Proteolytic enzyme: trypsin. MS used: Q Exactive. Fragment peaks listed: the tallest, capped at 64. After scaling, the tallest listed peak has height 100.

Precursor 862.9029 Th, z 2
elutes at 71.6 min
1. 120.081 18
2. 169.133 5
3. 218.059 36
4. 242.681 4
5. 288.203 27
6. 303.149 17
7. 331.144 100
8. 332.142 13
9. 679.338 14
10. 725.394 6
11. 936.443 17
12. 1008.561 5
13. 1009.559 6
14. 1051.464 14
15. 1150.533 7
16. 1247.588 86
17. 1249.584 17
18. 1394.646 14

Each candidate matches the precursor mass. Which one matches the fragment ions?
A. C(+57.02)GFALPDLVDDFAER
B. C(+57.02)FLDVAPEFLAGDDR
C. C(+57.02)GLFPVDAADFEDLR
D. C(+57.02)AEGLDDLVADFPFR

C, peptide C(+57.02)GLFPVDAADFEDLR. Matched b and y fragment ions: 1 for A, 0 for B, 9 for C and 0 for D.

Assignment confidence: near certain
Labelled peaks: 288.20 (y2 +LR), 679.34 (y5 +FED), 936.44 (y8 +AAD), 1051.46 (y9 +D), 1150.53 (y10 +V), 1247.59 (y11 +P), 1394.65 (y12 +F), 218.06 (b2 +C(+57.02)G), 331.14 (b3 +L), 303.15 (a3), 120.08 (Imm-F)